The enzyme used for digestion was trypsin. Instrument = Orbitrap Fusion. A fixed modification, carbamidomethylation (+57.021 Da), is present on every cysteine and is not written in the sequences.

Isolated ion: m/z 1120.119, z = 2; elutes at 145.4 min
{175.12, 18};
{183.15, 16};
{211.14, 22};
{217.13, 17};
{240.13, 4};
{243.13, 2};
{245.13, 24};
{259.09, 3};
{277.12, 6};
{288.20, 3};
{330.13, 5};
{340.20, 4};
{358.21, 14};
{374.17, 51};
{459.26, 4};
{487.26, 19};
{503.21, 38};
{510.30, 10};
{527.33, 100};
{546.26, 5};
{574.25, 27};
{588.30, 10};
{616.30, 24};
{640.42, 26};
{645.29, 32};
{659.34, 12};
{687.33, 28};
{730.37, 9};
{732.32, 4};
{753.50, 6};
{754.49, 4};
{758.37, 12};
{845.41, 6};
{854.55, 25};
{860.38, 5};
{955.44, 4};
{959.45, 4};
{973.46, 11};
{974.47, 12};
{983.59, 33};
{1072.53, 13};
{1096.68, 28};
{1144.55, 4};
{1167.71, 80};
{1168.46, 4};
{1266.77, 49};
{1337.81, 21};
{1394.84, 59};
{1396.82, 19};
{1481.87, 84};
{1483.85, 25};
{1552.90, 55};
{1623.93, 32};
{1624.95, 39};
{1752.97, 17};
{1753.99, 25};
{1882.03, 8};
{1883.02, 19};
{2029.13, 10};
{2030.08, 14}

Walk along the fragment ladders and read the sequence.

The uncharged mass of the precursor at m/z 1120.119 (2+) is 2238.223 Da.

Stepping through the y ions from the C-terminus, beginning from water plus a proton (19.018):
y1 175.12: +156.10 = R
y2 288.20: +113.08 = L/I
y ion 527.33: +239.13 = residues left unassigned
y ion 640.42: +113.09 = L/I
y ion 753.50: +113.08 = L/I
y ion 854.55: +101.05 = T
y ion 983.59: +129.04 = E
y ion 1096.68: +113.09 = L/I
y ion 1167.71: +71.03 = A
y ion 1266.77: +99.06 = V
y ion 1337.81: +71.04 = A
y ion 1394.84: +57.03 = G
y ion 1481.87: +87.03 = S
y ion 1552.90: +71.03 = A
y ion 1623.93: +71.03 = A
y ion 1752.97: +129.04 = E
y ion 1882.03: +129.06 = E
Last y ion to MH+: 357.20 = residues left unassigned

Series: b; read from: N-terminus; start: a proton (1.007):
b2 211.14: +210.13 = possibly L/I + P (order not shown)
b3 358.21: +147.07 = F
b4 487.26: +129.05 = E
b5 616.30: +129.04 = E
b6 687.33: +71.03 = A
b7 758.37: +71.04 = A
b8 845.41: +87.04 = S
b ion 973.46: +128.05 = possibly Q, or A + G (order not shown)
b ion 1072.53: +99.07 = V

Result: {210.13}FEEAASGAVALETLL{239.13}LR, incomplete where a mass is shown. Mass does not tell L from I, so L stands for either.

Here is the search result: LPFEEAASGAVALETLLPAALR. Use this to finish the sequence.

210.13 = LP (calculated 210.137)
239.13 = PAA (calculated 239.127)
The whole peptide comes to 2238.226 Da, against 2238.223 measured.

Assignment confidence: 99%
Assignments: y1+ = 175.12; y2+ = 288.20; y5+ = 527.33; y6+ = 640.42; y7+ = 753.50; y8+ = 854.55; y9+ = 983.59; y10+ = 1096.68; y11+ = 1167.71; y12+ = 1266.77; y13+ = 1337.81; y14+ = 1394.84; y15+ = 1481.87; y16+ = 1552.90; y17+ = 1623.93; y18+ = 1752.97; y19+ = 1882.03; y20+ = 2029.13; b2+ = 211.14; b3+ = 358.21; b4+ = 487.26; b5+ = 616.30; b6+ = 687.33; b7+ = 758.37; b8+ = 845.41; b10+ = 973.46; b11+ = 1072.53; y5-NH3+ = 510.30; b3-H2O+ = 340.20; b10-H2O+ = 955.44; a2+ = 183.15; a4+ = 459.26; a5+ = 588.30; a6+ = 659.34; a7+ = 730.37; int PF-CO = 217.13; int PAA = 240.13; int LE = 243.13; int PF = 245.13; int EE = 259.09; int FE = 277.12; int EEA = 330.13; int PFE = 374.17; int PFEE = 503.21; int PFEEA = 574.25; int PFEEAA = 645.29; b10+ 13C = 974.47